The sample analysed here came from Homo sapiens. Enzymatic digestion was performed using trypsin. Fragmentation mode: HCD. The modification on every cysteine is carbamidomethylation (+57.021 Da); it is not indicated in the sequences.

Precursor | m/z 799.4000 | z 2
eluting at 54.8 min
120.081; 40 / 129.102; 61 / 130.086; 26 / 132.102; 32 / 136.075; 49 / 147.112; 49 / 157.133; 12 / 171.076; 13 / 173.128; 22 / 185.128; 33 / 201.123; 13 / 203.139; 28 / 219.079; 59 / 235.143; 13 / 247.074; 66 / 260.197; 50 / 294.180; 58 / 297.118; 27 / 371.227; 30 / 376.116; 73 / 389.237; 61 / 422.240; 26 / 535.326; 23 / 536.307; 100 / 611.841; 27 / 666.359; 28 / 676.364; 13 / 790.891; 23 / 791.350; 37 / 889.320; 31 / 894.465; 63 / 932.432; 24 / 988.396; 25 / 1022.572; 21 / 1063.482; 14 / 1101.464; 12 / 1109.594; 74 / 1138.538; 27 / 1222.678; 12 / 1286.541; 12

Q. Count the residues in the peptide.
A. Number of residues: 13.

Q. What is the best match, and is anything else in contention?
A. DMELSKDIMIQFK
Chance of being right: 0.99

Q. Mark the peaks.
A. 1109.594 (y9), 376.116 (b3), 247.074 (b2), 894.465 (y7), 129.102 (y1-H2O), 219.079 (a2), 294.180 (y2), 147.112 (y1), 120.081 (Imm-F), 666.359 (y5), 611.841 (y10++), 422.240 (y3), 130.086 (y1-NH3), 932.432 (b8), 790.891 (p-NH3++), 535.326 (y4), 173.128 (internal LS-CO), 1022.572 (y8), 1063.482 (b9), 201.123 (internal LS), 676.364 (y11++), 1222.678 (y10)

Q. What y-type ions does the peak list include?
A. y1, y2, y3, y4, y5, y7, y8, y9, y10 and y11.

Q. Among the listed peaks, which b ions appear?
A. b2, b3, b8 and b9.

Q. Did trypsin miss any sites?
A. n = 1; after K6.